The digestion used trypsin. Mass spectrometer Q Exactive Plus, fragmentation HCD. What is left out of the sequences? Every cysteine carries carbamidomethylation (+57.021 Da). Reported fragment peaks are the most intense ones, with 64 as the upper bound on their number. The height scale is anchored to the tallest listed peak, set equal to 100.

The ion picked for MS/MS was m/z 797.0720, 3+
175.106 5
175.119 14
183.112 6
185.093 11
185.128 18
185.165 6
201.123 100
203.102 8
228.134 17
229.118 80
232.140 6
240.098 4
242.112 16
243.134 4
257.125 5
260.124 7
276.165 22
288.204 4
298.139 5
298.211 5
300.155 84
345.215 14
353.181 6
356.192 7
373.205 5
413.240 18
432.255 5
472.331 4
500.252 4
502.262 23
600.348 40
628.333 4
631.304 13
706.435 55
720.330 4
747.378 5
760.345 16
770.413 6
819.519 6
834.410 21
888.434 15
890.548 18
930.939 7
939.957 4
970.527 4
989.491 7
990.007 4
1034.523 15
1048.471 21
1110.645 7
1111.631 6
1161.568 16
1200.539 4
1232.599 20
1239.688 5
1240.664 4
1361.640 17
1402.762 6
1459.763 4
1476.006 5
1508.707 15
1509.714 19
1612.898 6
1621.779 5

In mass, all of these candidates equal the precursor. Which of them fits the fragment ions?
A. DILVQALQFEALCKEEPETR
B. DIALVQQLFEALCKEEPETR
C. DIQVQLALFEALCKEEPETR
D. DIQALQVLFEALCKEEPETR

DIALVQQLFEALCKEEPETR, option B.

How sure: 99%
Matched peaks: y1 = 175.119, int. IA = 185.128, a2 = 201.123, int. VQ = 228.134, b2 = 229.118, int. QQ = 257.125, y2 = 276.165, int. IAL = 298.211, b3 = 300.155, int. VQQ = 356.192, b4 = 413.240, y4 = 502.262, y5 = 631.304, y6 = 760.345, y7 = 888.434, y15-NH3 2+ = 930.939, y8 = 1048.471, y9 = 1161.568, y10 = 1232.599, y11 = 1361.640, y12 = 1508.707, y12 isotope = 1509.714, y13 = 1621.779